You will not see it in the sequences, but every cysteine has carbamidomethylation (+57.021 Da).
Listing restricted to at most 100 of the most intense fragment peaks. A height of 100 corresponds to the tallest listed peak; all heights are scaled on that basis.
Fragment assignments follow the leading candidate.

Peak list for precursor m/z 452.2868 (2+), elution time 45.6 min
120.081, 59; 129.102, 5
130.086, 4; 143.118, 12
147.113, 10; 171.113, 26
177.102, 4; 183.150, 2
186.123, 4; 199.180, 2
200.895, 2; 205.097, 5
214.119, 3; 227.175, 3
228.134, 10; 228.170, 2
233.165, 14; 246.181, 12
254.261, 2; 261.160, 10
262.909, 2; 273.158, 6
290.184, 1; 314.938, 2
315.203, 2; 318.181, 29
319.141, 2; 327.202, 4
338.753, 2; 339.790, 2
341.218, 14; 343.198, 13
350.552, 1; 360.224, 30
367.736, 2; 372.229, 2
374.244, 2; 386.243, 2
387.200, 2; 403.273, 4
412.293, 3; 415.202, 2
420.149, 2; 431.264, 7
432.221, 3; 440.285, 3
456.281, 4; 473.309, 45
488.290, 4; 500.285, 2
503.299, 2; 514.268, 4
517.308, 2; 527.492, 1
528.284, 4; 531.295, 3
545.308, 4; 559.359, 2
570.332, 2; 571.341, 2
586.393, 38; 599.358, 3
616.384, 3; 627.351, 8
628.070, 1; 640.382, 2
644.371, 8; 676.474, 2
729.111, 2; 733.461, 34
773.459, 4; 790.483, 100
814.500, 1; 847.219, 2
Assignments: 147.11 y(1) | 246.18 y(2) | 360.22 y(3) | 473.31 y(4) | 586.39 y(5) | 733.46 y(6) | 790.48 y(7) | 171.11 b(2) | 318.18 b(3) | 431.26 b(4) | 129.10 y(1)-H2O | 130.09 y(1)-NH3 | 228.17 y(2)-H2O | 343.20 y(3)-NH3 | 456.28 y(4)-NH3 | 773.46 y(7)-NH3 | 640.38 b(6)-H2O | 143.12 a(2) | 290.18 a(3) | 403.27 a(4) | 177.10 internal GF-CO | 186.12 internal NV-CO | 199.18 internal LL-CO | 205.10 internal GF | 214.12 internal NV | 227.18 internal LL | 228.13 internal LN | 233.17 internal FL-CO | 261.16 internal FL | 327.20 internal LNV | 341.22 internal LLN | 374.24 internal FLL | 440.29 internal LLNV | 488.29 internal FLLN | 120.08 imm F
Best match: IGFLLNVK
Certainty: 99%
Other possibilities: none in contention
PTMs: none | Molecular formula: C44H74N10O10 | Monoisotopic mass: 902.5589 Da | Mass error: +0.1 ppm | Intensity explained: 84% | Observed mass: 902.559 Da

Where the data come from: Recorded for this sample: run type: standard. The data were collected using HCD fragmentation. Origin: chemical peptide synthesis.